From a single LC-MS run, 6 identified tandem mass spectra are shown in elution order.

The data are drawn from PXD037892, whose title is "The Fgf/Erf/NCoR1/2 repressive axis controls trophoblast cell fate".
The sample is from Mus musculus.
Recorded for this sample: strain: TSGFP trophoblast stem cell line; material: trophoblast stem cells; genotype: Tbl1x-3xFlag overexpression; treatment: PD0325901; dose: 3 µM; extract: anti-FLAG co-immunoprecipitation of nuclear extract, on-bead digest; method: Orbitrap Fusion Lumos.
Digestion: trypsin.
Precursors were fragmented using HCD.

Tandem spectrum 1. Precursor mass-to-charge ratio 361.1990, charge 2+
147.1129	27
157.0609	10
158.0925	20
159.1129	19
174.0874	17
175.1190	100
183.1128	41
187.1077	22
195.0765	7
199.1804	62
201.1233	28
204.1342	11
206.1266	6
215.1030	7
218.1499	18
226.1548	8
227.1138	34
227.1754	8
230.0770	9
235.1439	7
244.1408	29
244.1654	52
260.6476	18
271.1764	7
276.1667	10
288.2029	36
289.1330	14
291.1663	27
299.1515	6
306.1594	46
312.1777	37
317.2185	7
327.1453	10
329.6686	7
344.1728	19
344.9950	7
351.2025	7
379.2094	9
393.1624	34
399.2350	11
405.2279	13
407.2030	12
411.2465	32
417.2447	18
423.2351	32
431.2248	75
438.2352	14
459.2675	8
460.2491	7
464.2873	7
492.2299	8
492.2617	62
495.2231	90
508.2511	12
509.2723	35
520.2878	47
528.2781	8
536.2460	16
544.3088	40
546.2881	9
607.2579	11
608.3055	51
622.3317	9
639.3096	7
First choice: LLGM(+15.99)SGK
Estimated probability: 0.99
Other candidates: -
Formula: C30H56N8O10S | Calculated monoisotopic mass: 720.3840 Da | Precursor error: -0.8 ppm | Protein's organism: Mus musculus
Labelled peaks: 495.2231: y5; 431.2248: y5-64; 199.1804: a2; 608.3055: y6; 544.3088: y6-64; 291.1663: y3; 147.1129: y1; 187.1077: y2-17; 204.1342: y2; 227.1754: b2
Likely interfering peptide: SRYEEELR, charge 3, m/z 361.18; its peaks: 175.1190: y1; 244.1408: b2; 288.2029: y2; 407.2030: b3; 417.2447: y3; 536.2460: b4; 546.2881: y4

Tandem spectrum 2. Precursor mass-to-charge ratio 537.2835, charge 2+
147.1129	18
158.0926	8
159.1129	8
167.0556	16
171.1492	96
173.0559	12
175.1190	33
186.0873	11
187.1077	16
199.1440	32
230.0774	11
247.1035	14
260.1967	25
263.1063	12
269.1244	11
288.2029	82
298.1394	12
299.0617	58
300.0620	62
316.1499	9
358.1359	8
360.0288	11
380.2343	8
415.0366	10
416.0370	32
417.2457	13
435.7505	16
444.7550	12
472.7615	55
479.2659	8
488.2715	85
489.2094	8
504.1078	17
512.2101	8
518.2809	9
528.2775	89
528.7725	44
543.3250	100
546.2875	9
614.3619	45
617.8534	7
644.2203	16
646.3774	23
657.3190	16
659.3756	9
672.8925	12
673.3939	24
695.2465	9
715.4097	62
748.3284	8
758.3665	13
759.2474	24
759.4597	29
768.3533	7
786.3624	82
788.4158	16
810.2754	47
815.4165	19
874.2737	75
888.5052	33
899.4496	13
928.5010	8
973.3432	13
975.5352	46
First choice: ERELEEIR
Estimated probability: 0.99
Other candidates: -
Formula: C44H76N14O17 | Calculated monoisotopic mass: 1072.5513 Da | Precursor error: +1.1 ppm
Labelled peaks: 528.2775: b4; 288.2029: y2; 786.3624: b6; 472.7615: y7^2+; 528.7725: prec-17^2+; 175.1190: y1; 788.4158: y6; 657.3190: b5; 899.4496: b7; 417.2457: y3; 758.3665: a6; 269.1244: b2-17; 659.3756: y5; 546.2875: y4; 158.0926: y1-17; 768.3533: b6-18
Likely interfering peptide: VSELKEELK, charge 2, m/z 537.81; its peaks: 147.1129: y1; 187.1077: b2; 260.1967: y2; 316.1499: b3; 518.2809: y4; 646.3774: y5; 759.4597: y6; 815.4165: b7; 888.5052: y7; 928.5010: b8; 975.5352: y8

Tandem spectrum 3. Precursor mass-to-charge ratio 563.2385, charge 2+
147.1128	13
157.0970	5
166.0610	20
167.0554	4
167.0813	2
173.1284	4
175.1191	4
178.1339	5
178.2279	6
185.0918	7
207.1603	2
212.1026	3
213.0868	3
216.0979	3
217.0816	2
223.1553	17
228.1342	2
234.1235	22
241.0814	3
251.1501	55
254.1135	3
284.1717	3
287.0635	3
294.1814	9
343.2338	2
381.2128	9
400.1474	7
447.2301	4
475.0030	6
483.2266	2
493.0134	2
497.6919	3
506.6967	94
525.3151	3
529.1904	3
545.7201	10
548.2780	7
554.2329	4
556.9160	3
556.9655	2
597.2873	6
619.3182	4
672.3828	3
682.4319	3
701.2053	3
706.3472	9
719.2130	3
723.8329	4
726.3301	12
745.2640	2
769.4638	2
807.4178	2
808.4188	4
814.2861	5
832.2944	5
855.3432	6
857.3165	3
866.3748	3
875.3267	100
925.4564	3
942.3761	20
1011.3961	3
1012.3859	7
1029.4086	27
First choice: LHC(+45.99)ESESFK
Estimated probability: 0.99
Other candidates: -
Formula: C47H72N12O16S2 | Calculated monoisotopic mass: 1124.4631 Da | Precursor error: -0.5 ppm | Protein's organism: Mus musculus
Labelled peaks: 875.3267: y7; 506.6967: y8^2+; 251.1501: b2; 223.1553: a2; 147.1128: y1; 726.3301: y6; 381.2128: y3; 294.1814: y2; 1012.3859: y8; 400.1474: b3; 597.2873: y5; 814.2861: b7-18; 832.2944: b7; 554.2329: prec-18^2+; 287.0635: int. HC(+45.99); 857.3165: y7-18; 529.1904: b4; 497.6919: y8-18^2+; 217.0816: int. ES; 745.2640: b6

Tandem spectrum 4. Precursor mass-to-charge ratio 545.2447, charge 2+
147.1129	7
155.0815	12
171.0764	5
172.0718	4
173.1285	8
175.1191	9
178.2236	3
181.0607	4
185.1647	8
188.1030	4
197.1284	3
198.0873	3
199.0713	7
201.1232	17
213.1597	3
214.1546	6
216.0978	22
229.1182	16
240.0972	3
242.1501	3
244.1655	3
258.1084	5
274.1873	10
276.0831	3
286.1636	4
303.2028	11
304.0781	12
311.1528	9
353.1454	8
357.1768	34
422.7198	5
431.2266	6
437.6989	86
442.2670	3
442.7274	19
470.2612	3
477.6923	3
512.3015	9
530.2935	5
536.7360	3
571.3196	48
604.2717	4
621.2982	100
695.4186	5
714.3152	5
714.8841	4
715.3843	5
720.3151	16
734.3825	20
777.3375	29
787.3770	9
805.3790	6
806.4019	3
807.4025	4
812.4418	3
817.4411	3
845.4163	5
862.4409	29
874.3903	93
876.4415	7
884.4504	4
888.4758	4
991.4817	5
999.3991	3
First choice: TNPGC(+45.99)PAEVR
Estimated probability: 0.99
Other candidates: -
Formula: C43H72N14O15S2 | Calculated monoisotopic mass: 1088.4743 Da | Precursor error: +0.5 ppm | Protein's organism: Mus musculus
Labelled peaks: 874.3903: y8; 437.6989: y8^2+; 571.3196: y5; 777.3375: y7; 216.0978: b2; 201.1232: int. EV-28; 229.1182: int. EV; 720.3151: y6; 155.0815: int. PG; 304.0781: int. PGC(+45.99); 274.1873: y2; 175.1191: y1; 353.1454: b4-17; 199.0713: b2-17; 188.1030: a2; 286.1636: y5^2+; 536.7360: prec-17^2+; 198.0873: b2-18

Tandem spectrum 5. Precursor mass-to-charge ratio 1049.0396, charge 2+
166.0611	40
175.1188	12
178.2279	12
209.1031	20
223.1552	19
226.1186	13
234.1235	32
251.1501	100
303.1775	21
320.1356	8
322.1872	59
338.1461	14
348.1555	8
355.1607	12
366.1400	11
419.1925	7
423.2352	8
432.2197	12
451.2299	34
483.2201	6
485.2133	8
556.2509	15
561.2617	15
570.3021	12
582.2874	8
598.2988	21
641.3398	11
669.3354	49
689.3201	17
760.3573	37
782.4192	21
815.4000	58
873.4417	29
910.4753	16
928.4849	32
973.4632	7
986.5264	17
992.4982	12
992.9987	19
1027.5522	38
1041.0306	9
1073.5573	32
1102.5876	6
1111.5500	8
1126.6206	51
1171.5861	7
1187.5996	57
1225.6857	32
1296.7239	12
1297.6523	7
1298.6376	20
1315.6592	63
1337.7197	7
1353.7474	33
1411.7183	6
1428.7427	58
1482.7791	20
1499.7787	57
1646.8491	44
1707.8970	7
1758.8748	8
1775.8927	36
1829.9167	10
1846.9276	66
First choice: IHAEFALQNSLLAQEEQR
Estimated probability: 0.99
Other candidates: -
Formula: C91H145N27O30 | Calculated monoisotopic mass: 2096.0651 Da | Precursor error: -0.2 ppm | Protein's organism: Mus musculus
Labelled peaks: 251.1501: b2; 1846.9276: y16; 1315.6592: y11; 322.1872: b3; 1428.7427: y12; 1187.5996: y10; 1499.7787: y13; 669.3354: b6; 1646.8491: y14; 760.3573: y6; 1775.8927: y15; 451.2299: b4; 1073.5573: y9; 873.4417: y7; 782.4192: b7; 598.2988: b5; 303.1775: y2; 209.1031: int. HA; 1298.6376: y11-17; 223.1552: a2; 992.9987: y17^2+ isotope; 689.3201: y5; 986.5264: y8; 910.4753: b8; 561.2617: y4; 338.1461: int. HAE; 570.3021: a5; 175.1188: y1; 432.2197: y3; 992.4982: y17^2+; 641.3398: a6; 1829.9167: y16-17; 1111.5500: b10; 348.1555: int. AEF; 423.2352: a4; 1758.8748: y15-17; 320.1356: int. HAE-18; 485.2133: int. HAEF; 1297.6523: y11-18; 419.1925: int. AEFA; 1337.7197: b12; 1411.7183: y12-17

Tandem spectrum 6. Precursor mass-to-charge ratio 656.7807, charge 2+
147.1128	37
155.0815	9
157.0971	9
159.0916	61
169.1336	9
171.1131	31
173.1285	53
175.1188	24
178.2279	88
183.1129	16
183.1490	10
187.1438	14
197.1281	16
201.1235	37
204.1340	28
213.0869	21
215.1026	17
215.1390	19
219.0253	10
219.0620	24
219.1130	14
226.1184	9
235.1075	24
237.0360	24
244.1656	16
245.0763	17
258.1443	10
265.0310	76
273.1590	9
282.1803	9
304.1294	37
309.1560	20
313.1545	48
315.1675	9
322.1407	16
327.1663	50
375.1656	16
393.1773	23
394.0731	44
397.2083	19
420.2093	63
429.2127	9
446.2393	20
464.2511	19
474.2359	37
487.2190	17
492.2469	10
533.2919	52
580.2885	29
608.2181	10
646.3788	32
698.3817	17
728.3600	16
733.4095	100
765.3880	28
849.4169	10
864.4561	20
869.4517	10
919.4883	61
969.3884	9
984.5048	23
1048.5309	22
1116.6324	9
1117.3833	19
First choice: C(+45.99)DEWSIISEGK
Estimated probability: 0.99
Other candidates: -
Formula: C55H85N13O20S2 | Calculated monoisotopic mass: 1311.5475 Da | Precursor error: -0.5 ppm
Labelled peaks: 733.4095: y7; 265.0310: b2; 420.2093: y4; 159.0916: Imm-W; 919.4883: y8; 533.2919: y5; 394.0731: b3; 147.1128: y1; 646.3788: y6; 204.1340: y2; 237.0360: a2; 1048.5309: y9; 258.1443: y5-18^2+; 315.1675: y3-18